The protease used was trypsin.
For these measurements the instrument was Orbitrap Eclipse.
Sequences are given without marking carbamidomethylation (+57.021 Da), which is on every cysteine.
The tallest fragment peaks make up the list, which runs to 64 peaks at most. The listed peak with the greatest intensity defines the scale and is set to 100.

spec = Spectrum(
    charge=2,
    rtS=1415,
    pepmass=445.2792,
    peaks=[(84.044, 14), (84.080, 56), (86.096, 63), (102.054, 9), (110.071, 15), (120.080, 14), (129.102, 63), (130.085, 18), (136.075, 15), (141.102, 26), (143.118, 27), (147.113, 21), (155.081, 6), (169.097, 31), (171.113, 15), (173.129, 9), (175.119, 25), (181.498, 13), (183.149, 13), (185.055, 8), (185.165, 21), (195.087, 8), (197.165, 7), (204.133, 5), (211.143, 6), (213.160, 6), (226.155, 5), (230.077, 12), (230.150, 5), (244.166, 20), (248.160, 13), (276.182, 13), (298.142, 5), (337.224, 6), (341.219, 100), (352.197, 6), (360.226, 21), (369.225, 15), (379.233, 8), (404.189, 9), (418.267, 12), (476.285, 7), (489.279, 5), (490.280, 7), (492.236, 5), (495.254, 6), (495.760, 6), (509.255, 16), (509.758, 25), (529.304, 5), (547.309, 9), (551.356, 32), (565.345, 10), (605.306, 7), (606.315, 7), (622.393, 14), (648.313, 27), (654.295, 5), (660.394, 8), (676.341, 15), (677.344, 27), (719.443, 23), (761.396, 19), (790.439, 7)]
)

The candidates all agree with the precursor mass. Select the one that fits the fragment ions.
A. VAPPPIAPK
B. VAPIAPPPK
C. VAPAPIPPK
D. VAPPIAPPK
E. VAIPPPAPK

C, VAPAPIPPK.

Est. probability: 99%
Ion assignments:
- 147.113: y1
- 244.166: y2
- 341.219: y3
- 551.356: y5
- 276.182: y5++
- 622.393: y6
- 719.443: y7
- 360.226: y7++
- 171.113: b2
- 129.102: y1-H2O
- 130.085: y1-NH3
- 226.155: y2-H2O
- 143.118: a2
- 379.233: internal-PAPI
- 476.285: internal-PAPIP
- 84.080: K-NH3 immonium
- 86.096: L/I immonium